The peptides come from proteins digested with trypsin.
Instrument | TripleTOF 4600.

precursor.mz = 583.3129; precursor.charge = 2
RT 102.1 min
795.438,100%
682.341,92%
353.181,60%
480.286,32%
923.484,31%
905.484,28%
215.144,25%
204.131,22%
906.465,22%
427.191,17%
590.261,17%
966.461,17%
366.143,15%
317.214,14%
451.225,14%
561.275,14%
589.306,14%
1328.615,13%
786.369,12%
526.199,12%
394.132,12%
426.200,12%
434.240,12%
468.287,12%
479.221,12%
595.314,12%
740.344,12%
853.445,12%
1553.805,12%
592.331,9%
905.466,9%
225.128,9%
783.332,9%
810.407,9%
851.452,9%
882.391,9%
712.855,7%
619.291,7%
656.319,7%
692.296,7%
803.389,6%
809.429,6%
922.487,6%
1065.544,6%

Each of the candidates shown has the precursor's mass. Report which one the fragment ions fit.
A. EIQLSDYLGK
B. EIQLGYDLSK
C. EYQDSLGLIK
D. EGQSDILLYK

Final answer: A, EIQLSDYLGK. Matched b and y ions stand at 7 for A, 3 for B, 0 for C and 0 for D.

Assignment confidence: confident, 99%
Peak assignments: y2 204.131 | y3 317.214 | y4 480.286 | y5 595.314 | y6 682.341 | y7 795.438 | y8 923.484 | y8-H2O 905.466 | y8-NH3 906.465 | b2-H2O 225.128 | b3-H2O 353.181